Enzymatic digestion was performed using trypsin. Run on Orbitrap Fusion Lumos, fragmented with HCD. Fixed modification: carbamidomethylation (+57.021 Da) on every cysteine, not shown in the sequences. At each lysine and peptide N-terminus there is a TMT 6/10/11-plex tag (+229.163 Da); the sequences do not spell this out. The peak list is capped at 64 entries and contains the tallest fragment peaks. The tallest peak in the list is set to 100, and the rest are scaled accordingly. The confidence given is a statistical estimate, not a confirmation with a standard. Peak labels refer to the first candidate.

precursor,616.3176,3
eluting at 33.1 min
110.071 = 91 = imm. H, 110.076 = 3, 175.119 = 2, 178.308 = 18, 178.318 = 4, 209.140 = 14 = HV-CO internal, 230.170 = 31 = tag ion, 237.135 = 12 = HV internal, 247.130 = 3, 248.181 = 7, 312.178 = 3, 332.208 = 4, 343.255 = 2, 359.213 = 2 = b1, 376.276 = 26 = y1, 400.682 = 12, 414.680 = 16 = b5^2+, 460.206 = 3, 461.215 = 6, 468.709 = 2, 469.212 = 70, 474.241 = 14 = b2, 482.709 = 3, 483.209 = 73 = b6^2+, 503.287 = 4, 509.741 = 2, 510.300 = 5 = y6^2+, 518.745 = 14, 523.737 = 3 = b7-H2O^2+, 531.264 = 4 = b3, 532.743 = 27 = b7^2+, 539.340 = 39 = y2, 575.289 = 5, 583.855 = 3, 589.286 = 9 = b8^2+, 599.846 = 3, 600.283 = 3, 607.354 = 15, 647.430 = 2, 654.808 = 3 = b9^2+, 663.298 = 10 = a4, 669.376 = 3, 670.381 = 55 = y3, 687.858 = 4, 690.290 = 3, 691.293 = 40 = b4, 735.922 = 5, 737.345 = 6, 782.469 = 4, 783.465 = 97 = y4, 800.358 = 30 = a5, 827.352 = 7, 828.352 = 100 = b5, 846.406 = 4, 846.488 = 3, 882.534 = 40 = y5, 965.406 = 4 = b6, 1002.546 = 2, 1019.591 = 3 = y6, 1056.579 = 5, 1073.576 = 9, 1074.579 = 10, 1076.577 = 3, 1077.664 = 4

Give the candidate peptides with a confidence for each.
EDGCHHVIMYK
Confidence in the match: 99%
Close rivals: nothing close

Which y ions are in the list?
y1, y2, y3, y4, y5 and y6.